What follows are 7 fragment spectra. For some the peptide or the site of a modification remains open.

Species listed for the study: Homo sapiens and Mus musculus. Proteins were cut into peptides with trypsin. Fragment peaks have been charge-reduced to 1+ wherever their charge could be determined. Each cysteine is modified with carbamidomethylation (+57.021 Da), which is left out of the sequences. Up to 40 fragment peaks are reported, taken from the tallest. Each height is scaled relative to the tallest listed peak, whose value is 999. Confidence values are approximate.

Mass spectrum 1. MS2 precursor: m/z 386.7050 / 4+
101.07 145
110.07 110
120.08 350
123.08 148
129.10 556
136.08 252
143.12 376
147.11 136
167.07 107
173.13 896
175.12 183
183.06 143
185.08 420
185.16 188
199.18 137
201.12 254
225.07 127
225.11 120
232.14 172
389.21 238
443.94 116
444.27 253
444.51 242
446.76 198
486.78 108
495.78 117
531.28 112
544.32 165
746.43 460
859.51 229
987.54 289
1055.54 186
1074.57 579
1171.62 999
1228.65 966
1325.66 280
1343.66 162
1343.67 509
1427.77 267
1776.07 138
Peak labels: 175.12 y1 +R, 232.14 y2 +G, 987.54 y8, 1074.57 y9 +S, 1171.62 y10 +P, 1228.65 y11 +G, 1343.67 y12 +D, 201.12 b2 +TV, 1325.66 y12-H2O, 173.13 a2
Leading candidate: TVDGPSGKLWRDGR
Estimated probability: 99%
Molecular formula: C66H106N22O21; Stretches of unproven order: T1-V2, G7-D12

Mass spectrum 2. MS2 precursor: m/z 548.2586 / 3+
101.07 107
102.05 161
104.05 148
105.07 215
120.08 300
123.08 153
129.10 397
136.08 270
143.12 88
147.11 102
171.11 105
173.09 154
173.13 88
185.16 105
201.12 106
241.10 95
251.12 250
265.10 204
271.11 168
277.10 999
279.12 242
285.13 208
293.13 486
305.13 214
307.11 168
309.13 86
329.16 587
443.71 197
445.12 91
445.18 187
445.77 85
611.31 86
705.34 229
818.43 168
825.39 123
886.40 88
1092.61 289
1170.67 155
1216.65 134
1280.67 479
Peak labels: 147.11 y1 +K, 1280.67 y11, 129.10 y1-H2O, 104.05 immonium M, 136.08 immonium Y
Leading candidate: SCDPKGPLMM[Oxidation]YISK
Estimated probability: 35%
Runners-up: SCDPKGPLM[Oxidation]MYISK, probability 25%

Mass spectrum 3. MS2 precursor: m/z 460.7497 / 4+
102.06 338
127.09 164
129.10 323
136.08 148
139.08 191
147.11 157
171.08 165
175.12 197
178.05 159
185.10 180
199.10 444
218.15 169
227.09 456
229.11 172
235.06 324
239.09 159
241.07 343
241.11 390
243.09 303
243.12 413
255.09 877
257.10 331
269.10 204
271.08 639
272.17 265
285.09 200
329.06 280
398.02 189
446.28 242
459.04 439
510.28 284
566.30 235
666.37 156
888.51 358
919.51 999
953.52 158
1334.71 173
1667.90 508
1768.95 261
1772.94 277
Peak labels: 175.12 y1 +R, 446.28 y4 +SAL, 953.52 y10, 1667.90 y17, 1768.95 y18 +T
Leading candidate: ATGGNRTKTPGPGAQSALR
Estimated probability: 90%
Molecular formula: C75H130N28O26; Stretches of unproven order: G3-T9, P10-Q15, S16-L18

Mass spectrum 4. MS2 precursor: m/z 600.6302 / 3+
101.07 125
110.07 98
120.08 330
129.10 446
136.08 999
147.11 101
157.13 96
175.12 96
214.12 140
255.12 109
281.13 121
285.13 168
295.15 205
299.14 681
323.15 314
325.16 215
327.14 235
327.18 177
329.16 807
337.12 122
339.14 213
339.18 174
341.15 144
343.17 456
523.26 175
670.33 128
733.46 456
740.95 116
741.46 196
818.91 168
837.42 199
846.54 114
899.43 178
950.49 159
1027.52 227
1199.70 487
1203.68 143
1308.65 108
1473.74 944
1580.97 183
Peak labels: 175.12 y1 +R, 523.26 y5, 670.33 y6 +F, 899.43 y8 +QT, 1027.52 y9 +K, 1473.74 y13, 818.91 y14++ +Y, 327.14 b2 +YY, 299.14 a2, 101.07 immonium Q, 120.08 immonium F, 136.08 immonium Y
Leading candidate: YYFEGIKQTFGYGAR
Estimated probability: 99%
Molecular formula: C86H118N20O23; Stretches of unproven order: F3-I6, Q8-T9, G11-A14

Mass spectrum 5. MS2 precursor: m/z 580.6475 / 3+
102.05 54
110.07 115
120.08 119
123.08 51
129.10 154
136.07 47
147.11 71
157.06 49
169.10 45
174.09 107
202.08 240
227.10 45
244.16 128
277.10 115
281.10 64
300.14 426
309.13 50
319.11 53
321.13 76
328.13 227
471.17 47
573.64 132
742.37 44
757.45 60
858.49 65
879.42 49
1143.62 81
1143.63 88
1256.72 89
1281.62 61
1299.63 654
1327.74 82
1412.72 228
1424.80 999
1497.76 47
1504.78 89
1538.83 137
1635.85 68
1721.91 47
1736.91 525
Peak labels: 147.11 y1 +K, 1143.63 y10, 1256.72 y11 +L, 1327.74 y12 +A, 1424.80 y13 +P, 1538.83 y14 +N, 202.08 b2 +NS, 129.10 y1-H2O, 174.09 a2, 102.05 immonium E
Leading candidate: NSNPALNDNLEKGLLK
Estimated probability: 90%
Molecular formula: C74H126N22O26; Stretches of unproven order: N1-S2, N7-L15

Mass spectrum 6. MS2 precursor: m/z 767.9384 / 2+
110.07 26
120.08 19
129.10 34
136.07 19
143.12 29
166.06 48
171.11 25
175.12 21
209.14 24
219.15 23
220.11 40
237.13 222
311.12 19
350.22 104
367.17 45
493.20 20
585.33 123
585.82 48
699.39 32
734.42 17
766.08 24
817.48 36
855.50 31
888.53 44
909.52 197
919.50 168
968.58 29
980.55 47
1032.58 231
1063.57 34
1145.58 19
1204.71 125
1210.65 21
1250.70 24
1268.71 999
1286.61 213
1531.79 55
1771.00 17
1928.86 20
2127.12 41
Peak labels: 175.12 y1 +R, 171.11 b2 +GL, 919.50 b12, 1032.58 b13 +I, 143.12 a2
Leading candidate: GLLGGAPAGAPGIKEAR
Estimated probability: 45%
Runners-up: IGSGRIISARTFEK, probability 10%

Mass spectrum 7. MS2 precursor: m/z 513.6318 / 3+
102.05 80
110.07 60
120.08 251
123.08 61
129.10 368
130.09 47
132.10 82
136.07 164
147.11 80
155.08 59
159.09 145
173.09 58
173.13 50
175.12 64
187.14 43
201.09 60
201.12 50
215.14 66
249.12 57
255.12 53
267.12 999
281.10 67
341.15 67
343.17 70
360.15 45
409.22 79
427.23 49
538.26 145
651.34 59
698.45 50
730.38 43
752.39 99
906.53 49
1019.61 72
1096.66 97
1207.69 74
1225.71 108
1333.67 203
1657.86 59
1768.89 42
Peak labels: 147.11 y1 +K, 698.45 y6, 1096.66 y10, 1225.71 y11 +E, 201.09 b2 +EA, 129.10 y1-H2O, 130.09 y1-NH3, 1207.69 y11-H2O, 102.05 a1, 173.09 a2
Leading candidate: EALEAVEVLVKNPK
Estimated probability: 90%
Molecular formula: C69H119N17O22; Stretches of unproven order: E1-A2, A5-V8, L9-P13